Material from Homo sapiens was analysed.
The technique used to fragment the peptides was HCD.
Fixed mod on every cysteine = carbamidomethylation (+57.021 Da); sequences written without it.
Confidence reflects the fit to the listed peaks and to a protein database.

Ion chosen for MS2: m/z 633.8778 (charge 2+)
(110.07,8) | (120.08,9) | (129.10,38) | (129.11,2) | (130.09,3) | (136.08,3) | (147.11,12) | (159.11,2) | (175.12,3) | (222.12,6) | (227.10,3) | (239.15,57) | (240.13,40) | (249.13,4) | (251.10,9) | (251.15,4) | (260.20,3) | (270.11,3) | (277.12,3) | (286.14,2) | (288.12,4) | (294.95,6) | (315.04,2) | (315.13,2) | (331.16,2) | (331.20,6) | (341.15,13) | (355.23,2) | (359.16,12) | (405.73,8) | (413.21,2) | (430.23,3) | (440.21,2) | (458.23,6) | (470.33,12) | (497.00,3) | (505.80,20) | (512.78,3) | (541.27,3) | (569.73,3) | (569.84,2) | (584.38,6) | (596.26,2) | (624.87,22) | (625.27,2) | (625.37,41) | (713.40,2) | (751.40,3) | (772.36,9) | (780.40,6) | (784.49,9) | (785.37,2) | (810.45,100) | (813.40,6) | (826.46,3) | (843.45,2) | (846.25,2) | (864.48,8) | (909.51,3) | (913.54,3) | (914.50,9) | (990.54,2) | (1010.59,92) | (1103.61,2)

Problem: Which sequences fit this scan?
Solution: QKPESLNPLIK
Conf.: 99%

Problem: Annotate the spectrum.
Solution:
129.10: y(1)-H2O
130.09: y(1)-NH3
147.11: y(1)
227.10: internal PE
239.15: b(2)-H2O
240.13: b(2)-NH3
260.20: y(2)
470.33: y(4)
505.80: y(9)^2
541.27: internal PESLN
569.84: y(10)^2
584.38: y(5)
624.87: p-H2O^2
625.37: p-NH3^2
780.40: b(7)-NH3
784.49: y(7)
913.54: y(8)
990.54: b(9)-NH3
1010.59: y(9)
1103.61: b(10)-NH3

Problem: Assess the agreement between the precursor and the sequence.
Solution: Error in ppm: +5.3 (calculated m/z 633.8744).